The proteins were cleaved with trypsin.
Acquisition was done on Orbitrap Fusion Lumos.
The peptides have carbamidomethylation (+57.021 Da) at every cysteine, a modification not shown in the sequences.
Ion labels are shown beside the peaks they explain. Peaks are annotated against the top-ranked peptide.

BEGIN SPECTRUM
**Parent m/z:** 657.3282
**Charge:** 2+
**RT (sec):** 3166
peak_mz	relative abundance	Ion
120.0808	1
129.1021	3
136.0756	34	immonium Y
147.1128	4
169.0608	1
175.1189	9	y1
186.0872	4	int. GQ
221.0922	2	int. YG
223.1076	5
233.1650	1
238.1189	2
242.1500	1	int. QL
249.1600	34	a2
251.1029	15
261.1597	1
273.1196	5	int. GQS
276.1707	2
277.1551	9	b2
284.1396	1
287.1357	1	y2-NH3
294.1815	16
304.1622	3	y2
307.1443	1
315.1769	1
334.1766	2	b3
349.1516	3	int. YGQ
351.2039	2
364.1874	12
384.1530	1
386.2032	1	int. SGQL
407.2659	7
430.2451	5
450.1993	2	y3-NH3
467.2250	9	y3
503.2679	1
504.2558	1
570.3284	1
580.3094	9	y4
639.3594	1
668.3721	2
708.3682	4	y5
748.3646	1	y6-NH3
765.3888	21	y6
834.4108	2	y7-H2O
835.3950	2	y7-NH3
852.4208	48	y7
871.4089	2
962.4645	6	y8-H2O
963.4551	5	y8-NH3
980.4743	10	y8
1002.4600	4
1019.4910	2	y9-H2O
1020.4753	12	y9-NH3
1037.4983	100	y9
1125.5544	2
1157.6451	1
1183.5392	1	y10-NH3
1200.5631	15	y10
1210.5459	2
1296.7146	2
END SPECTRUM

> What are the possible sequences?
{"LYGQSGQLYER": "99%"}

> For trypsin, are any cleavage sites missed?
No.